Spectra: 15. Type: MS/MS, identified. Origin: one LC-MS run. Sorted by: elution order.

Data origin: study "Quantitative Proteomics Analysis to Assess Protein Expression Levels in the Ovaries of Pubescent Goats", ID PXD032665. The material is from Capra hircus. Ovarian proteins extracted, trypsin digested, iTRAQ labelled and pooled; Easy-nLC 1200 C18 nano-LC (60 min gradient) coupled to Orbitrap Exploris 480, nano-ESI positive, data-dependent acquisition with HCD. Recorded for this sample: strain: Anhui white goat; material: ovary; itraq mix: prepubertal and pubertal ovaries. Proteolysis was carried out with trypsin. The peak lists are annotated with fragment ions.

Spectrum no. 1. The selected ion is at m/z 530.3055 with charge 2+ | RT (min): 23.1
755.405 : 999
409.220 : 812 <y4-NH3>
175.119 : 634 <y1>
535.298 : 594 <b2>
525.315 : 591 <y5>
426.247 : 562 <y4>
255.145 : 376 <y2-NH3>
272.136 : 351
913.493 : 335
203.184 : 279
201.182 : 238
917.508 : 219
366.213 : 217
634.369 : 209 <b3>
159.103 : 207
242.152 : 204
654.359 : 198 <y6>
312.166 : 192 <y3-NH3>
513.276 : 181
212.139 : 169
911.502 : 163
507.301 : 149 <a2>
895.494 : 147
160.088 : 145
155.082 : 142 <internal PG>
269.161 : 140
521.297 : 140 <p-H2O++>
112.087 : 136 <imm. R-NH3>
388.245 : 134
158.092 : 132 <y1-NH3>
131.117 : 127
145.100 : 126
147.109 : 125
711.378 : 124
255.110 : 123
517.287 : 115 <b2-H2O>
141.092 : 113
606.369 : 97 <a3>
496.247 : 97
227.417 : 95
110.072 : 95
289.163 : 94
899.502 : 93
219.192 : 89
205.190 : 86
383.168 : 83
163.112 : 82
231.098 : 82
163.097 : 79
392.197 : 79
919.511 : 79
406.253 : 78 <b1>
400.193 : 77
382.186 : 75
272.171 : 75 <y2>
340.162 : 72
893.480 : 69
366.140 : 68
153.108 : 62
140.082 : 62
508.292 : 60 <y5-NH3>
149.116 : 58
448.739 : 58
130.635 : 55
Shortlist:
#1 [+304.2054]-TEVPGPR, probability 0.95
Species: Capra hircus
Precursor neutral mass: 1058.596 Da

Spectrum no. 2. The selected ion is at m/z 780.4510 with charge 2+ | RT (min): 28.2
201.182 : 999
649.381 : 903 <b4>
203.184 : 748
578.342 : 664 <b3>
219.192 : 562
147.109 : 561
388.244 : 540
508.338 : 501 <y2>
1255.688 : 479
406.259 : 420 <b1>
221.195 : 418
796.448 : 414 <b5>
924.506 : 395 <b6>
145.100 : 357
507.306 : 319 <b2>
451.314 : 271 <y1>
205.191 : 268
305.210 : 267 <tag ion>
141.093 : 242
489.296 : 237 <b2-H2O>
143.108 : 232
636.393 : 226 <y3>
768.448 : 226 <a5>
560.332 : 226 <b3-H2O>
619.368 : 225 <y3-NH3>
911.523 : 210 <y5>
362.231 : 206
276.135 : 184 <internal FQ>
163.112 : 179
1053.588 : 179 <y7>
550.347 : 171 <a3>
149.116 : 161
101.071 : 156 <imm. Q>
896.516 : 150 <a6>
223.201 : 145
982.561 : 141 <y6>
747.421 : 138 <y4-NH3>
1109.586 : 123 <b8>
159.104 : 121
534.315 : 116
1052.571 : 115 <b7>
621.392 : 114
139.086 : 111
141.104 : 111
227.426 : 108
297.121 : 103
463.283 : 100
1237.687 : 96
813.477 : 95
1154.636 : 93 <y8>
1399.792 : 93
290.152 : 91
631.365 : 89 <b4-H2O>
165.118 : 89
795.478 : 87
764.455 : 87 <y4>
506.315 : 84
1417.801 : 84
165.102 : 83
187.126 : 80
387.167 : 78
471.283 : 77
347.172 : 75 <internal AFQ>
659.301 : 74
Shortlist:
#1 [+304.2054]-TTAAFQQGK[+304.2054], probability 0.99
Precursor neutral mass: 1558.887 Da

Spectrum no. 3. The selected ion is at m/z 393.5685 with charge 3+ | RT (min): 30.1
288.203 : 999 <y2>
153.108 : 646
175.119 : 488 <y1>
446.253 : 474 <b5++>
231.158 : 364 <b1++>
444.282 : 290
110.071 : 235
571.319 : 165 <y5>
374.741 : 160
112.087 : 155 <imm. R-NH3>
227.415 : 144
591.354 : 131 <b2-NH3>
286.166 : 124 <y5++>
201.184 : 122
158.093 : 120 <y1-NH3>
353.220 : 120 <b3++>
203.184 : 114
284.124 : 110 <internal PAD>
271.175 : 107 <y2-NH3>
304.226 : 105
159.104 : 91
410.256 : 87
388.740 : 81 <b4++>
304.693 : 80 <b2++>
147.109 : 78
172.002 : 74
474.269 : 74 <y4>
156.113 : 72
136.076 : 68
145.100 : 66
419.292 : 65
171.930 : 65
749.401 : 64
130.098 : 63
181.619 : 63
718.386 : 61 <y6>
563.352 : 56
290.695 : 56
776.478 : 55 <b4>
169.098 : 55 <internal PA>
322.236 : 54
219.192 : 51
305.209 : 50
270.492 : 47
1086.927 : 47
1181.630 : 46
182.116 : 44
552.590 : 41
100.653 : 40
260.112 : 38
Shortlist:
#1 [+304.2054]-RFPADLR, probability 0.99
Precursor neutral mass: 1177.684 Da

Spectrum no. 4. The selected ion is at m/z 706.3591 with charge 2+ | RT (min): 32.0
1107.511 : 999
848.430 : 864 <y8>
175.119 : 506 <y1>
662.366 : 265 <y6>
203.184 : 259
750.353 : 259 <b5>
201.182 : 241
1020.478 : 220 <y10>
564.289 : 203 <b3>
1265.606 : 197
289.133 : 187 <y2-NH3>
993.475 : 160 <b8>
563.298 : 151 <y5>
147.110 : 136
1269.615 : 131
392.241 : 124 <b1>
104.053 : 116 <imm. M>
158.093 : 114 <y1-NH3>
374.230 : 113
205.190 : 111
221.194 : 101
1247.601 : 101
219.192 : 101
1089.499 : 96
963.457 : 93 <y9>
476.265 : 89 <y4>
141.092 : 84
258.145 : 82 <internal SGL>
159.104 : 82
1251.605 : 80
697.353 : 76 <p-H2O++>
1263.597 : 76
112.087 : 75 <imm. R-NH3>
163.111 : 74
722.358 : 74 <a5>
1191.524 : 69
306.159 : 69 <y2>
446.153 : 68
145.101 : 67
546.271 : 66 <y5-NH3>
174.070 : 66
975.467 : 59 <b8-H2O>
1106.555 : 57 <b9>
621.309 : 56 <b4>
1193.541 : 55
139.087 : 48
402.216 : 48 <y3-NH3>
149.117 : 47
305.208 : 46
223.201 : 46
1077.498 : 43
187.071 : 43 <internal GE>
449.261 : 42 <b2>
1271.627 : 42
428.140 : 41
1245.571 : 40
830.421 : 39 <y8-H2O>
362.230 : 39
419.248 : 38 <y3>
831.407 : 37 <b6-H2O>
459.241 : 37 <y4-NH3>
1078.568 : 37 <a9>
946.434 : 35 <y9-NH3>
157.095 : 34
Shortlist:
#1 [+304.2054]-SGDGEVSGLMR, probability 0.99
Precursor neutral mass: 1410.704 Da

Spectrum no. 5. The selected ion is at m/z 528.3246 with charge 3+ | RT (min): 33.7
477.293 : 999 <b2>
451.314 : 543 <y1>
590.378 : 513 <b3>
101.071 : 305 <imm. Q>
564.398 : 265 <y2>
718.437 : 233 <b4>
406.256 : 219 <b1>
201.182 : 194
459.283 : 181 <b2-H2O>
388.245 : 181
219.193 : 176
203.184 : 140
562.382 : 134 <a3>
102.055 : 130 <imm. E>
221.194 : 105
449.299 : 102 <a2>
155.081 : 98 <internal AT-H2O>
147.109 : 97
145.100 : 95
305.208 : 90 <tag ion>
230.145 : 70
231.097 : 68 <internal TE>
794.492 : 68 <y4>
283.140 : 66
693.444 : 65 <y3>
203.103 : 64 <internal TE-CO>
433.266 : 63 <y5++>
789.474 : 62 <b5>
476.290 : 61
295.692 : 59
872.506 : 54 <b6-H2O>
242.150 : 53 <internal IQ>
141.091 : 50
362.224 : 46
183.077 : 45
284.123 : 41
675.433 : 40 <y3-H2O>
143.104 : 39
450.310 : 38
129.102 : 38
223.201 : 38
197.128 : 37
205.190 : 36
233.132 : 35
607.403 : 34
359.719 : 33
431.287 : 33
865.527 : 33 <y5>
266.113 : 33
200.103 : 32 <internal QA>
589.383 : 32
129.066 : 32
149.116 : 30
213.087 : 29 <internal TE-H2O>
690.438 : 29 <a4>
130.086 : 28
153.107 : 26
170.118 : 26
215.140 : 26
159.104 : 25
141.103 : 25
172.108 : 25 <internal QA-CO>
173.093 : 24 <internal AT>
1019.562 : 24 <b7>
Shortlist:
#1 [+304.2054]-TAIQATEIK[+304.2054], probability 0.99
Species: Capra hircus
Precursor neutral mass: 1581.952 Da

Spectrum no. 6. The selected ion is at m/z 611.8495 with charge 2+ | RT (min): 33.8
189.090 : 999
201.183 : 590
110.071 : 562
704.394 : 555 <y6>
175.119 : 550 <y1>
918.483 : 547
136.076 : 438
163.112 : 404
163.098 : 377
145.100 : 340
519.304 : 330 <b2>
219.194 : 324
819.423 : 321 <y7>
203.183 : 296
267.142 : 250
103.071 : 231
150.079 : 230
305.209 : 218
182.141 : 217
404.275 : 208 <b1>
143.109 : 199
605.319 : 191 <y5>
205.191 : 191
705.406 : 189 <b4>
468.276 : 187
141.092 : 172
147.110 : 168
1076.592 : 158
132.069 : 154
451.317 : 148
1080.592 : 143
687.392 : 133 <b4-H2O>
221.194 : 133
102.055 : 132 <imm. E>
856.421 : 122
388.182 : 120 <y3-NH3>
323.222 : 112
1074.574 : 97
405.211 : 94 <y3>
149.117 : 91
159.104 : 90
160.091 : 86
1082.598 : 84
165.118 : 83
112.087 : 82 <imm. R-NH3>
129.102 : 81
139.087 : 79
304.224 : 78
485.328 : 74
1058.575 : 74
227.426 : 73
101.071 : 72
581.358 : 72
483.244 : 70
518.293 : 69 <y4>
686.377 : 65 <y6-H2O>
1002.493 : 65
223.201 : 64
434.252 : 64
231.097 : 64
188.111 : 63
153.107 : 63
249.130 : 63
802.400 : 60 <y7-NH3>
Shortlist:
#1 [+304.2054]-VDVSLTER, probability 0.99
Precursor neutral mass: 1221.684 Da

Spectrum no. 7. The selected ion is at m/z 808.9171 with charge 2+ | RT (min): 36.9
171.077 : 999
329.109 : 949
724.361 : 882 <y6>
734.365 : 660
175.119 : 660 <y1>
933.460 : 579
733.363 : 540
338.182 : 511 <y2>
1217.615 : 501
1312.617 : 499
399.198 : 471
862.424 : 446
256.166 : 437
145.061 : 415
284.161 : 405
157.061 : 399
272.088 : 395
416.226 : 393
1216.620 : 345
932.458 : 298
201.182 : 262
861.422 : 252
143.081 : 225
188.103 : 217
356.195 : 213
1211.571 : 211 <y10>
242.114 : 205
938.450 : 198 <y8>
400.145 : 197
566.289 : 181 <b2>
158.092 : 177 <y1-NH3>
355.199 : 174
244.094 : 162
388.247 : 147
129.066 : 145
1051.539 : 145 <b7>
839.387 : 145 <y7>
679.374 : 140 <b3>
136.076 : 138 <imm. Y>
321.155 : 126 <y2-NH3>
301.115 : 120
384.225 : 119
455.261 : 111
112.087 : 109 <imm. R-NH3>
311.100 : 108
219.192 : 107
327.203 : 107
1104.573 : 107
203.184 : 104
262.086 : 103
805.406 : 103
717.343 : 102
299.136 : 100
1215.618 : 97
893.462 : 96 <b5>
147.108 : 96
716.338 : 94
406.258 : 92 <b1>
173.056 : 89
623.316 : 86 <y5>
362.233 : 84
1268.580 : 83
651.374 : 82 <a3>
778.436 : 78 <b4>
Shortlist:
#1 [+304.2054]-TC[+57.0215]IVDTGVEYR, probability 0.99
Precursor neutral mass: 1615.820 Da

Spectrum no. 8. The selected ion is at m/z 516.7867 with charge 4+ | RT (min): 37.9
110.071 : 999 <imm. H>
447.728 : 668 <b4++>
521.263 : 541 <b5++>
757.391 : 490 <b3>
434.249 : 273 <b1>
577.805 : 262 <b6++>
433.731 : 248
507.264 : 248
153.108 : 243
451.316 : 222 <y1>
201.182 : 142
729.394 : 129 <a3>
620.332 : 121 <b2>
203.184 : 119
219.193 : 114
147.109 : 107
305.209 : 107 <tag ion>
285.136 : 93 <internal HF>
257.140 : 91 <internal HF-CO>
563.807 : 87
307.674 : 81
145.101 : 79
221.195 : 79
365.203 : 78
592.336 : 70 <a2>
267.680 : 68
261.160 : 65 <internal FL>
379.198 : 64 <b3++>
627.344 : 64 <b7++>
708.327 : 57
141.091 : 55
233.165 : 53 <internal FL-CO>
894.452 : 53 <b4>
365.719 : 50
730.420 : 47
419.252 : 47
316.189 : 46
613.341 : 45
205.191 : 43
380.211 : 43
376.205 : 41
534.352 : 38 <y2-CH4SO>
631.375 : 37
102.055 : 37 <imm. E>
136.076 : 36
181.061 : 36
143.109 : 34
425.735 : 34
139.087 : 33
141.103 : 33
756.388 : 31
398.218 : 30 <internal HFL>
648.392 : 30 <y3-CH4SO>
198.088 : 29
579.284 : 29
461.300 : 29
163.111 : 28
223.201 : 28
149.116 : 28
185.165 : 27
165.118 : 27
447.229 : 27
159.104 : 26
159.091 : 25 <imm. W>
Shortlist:
#1 [+304.2054]-EWHHFLVVNM[+15.9949]K[+304.2054], probability 0.99
Precursor neutral mass: 2063.118 Da

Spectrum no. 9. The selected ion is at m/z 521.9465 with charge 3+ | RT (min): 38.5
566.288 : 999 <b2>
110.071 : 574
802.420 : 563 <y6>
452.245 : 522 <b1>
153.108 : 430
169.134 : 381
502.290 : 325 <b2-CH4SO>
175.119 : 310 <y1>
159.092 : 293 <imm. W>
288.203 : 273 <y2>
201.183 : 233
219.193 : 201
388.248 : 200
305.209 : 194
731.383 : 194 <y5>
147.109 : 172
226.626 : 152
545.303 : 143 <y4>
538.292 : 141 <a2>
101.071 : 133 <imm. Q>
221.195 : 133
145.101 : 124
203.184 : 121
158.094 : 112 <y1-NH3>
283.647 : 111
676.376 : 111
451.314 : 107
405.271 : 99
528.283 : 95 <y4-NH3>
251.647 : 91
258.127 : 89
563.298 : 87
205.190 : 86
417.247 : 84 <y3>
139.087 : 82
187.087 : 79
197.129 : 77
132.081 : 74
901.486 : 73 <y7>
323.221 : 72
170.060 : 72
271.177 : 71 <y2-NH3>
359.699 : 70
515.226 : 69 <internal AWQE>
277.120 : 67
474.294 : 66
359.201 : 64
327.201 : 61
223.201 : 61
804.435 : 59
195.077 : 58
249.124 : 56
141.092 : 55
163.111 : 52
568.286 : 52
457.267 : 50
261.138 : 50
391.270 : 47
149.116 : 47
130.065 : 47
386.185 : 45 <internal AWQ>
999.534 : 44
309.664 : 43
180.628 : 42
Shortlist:
#1 [+304.2054]-M[+15.9949]NPVAWQEIR, probability 0.99
Precursor neutral mass: 1562.818 Da

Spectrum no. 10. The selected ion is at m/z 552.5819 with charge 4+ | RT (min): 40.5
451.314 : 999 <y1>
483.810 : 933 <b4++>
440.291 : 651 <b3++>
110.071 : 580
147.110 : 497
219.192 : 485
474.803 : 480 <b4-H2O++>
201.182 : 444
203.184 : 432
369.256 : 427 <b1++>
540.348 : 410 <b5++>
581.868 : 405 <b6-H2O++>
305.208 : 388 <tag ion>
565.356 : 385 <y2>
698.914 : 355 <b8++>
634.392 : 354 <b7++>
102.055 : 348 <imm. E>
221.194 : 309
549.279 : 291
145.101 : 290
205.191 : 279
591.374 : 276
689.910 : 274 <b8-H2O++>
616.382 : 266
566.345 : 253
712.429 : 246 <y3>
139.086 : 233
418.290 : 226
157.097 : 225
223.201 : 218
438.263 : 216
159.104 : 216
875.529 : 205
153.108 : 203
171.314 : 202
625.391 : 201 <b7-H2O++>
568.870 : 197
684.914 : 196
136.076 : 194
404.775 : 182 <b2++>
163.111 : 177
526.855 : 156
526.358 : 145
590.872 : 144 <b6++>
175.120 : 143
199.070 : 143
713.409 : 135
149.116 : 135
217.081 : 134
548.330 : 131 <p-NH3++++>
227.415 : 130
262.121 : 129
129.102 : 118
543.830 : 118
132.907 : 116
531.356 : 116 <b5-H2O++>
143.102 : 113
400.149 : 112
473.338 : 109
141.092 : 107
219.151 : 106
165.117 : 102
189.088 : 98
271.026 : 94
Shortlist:
#1 [+304.2054]-K[+304.2054]AASITSEVFNK[+304.2054], probability 0.99
Precursor neutral mass: 2206.298 Da

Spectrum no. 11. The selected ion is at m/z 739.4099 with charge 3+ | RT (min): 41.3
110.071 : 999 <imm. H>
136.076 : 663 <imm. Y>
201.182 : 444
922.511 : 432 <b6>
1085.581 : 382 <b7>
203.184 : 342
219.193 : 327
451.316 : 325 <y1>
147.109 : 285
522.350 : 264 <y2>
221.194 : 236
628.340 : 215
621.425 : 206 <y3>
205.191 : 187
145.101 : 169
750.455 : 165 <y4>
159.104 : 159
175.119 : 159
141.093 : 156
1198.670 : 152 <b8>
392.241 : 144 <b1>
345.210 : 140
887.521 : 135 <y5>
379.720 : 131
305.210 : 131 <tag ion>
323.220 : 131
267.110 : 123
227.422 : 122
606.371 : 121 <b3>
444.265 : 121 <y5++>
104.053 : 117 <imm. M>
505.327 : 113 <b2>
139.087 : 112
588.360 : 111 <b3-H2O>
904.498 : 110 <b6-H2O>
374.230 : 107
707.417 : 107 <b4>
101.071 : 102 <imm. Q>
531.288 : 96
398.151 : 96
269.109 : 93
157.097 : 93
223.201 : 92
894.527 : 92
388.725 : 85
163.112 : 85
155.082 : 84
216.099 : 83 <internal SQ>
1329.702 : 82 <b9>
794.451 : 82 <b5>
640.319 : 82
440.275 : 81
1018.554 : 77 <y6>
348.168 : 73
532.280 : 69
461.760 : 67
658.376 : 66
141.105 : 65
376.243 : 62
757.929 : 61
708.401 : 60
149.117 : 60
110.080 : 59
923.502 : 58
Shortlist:
#1 [+304.2054]-SLTTSQYLMHEVAK[+304.2054], probability 0.99
Precursor neutral mass: 2215.208 Da

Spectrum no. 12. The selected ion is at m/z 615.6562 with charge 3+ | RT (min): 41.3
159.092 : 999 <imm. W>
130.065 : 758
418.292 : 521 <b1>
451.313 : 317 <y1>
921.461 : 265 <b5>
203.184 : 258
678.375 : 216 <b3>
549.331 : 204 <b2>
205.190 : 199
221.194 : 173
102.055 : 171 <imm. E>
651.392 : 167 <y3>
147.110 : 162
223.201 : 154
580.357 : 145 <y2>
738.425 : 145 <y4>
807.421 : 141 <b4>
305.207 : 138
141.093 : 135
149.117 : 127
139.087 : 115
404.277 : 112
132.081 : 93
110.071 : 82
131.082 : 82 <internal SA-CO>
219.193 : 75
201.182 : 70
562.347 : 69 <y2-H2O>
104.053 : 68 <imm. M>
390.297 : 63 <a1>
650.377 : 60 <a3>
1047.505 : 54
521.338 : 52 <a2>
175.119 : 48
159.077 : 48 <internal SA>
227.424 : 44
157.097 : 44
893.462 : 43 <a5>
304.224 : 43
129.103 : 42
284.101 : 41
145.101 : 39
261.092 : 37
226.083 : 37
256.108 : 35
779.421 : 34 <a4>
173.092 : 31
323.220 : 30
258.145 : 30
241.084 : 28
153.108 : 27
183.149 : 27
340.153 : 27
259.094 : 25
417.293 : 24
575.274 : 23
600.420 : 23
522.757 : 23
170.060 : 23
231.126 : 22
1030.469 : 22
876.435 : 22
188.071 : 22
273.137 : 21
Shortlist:
#1 [+304.2054]-LMEENWSAEK[+304.2054], probability 0.99
Species: Capra hircus
Precursor neutral mass: 1843.947 Da

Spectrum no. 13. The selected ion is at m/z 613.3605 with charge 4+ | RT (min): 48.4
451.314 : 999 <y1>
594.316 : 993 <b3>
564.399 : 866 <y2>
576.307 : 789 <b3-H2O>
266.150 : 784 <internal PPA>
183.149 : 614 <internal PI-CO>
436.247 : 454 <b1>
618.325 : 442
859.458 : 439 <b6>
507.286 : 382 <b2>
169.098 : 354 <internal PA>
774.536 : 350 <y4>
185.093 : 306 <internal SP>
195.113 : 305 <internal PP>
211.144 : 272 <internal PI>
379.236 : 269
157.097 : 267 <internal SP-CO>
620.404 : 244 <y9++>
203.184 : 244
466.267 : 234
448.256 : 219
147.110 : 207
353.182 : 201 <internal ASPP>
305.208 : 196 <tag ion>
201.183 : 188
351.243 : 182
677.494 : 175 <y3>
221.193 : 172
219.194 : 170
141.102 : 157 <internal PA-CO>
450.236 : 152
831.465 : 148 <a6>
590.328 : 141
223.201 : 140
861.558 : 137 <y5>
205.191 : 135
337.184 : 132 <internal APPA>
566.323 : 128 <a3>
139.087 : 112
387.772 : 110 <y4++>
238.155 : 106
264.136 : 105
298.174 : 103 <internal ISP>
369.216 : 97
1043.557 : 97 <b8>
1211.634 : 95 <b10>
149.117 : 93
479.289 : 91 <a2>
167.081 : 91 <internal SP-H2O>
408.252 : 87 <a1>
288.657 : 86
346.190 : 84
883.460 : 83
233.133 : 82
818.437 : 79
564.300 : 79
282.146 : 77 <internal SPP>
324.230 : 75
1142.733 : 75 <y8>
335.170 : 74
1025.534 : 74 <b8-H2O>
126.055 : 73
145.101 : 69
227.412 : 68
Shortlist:
#1 [+304.2054]-MASPPAPSPAPPAISPIIK[+304.2054], probability 0.99
Species: Capra hircus
Precursor neutral mass: 2449.413 Da

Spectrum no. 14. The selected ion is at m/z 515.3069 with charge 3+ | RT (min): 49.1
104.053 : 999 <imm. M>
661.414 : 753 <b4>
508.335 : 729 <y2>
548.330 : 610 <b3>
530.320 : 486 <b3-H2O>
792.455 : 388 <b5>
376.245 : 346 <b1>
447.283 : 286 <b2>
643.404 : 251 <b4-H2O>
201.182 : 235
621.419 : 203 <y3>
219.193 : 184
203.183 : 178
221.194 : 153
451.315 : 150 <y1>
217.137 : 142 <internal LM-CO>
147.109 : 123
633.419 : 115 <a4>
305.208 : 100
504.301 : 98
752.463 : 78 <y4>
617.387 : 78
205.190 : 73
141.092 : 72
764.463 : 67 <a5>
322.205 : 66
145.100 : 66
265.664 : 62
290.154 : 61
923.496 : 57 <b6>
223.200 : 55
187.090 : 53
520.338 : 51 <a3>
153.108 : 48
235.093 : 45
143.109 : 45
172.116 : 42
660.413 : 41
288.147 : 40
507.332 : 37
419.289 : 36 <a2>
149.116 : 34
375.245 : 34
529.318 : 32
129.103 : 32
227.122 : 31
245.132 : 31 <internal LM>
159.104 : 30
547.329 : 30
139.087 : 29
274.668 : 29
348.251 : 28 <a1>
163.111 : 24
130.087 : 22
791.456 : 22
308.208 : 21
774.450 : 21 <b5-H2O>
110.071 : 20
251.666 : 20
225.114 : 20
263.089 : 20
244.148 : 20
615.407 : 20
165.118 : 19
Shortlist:
#1 [+304.2054]-AATLMMLGK[+304.2054], probability 0.99
Species: Capra hircus
Precursor neutral mass: 1542.899 Da

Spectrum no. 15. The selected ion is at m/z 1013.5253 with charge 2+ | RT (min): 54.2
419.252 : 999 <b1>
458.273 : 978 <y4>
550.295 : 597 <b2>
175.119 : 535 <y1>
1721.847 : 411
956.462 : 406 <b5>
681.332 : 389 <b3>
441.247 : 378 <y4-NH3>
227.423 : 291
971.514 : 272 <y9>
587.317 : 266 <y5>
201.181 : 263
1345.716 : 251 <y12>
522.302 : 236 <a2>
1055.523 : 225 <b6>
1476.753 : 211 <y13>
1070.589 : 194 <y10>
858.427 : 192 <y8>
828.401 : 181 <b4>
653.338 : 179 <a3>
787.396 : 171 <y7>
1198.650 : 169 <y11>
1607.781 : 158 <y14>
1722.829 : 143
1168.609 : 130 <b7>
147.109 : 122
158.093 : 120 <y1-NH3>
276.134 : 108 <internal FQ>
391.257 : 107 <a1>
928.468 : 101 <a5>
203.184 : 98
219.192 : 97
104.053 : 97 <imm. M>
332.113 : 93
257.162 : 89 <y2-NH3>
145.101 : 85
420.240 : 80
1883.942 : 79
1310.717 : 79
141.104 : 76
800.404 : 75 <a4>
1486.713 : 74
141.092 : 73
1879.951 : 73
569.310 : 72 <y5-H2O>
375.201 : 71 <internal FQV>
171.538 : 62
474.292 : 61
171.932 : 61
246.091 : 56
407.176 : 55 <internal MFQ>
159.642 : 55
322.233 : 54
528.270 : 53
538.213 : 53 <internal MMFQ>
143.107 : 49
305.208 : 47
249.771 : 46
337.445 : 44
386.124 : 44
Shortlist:
#1 [+304.2054]-NMMFQVLAAEEPSVR, probability 0.99
Species: Capra hircus
Precursor neutral mass: 2025.036 Da